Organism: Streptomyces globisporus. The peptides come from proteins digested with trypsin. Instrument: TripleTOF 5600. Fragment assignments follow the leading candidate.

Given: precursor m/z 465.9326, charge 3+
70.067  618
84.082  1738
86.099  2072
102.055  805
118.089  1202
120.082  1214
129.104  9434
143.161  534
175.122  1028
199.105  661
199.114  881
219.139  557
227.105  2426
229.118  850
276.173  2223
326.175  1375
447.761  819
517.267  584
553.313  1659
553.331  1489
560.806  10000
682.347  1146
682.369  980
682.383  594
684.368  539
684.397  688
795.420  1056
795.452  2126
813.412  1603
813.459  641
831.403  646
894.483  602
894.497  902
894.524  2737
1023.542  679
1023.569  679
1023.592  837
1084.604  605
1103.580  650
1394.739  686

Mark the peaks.
560.806 -> y9^2 | 894.524 -> y7 | 227.105 -> int PE | 276.173 -> b2 | 795.452 -> y6 | 86.099 -> immonium L/I | 84.082 -> immonium K-NH3 | 553.331 -> y4 | 326.175 -> int PEV | 120.082 -> immonium F | 175.122 -> y1 | 682.369 -> y5 | 229.118 -> int EV | 447.761 -> y7^2 | 102.055 -> immonium E | 1023.569 -> y8 | 1103.580 -> y9-NH3 | 70.067 -> immonium P

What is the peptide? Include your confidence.
#1 FKPEVLEHQLR | good

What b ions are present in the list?
b2.

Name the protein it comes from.
UvrABC system protein A (Q8GMI3), residues 614 to 624.

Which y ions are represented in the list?
y1, y4, y5, y6, y7, y8 and y9.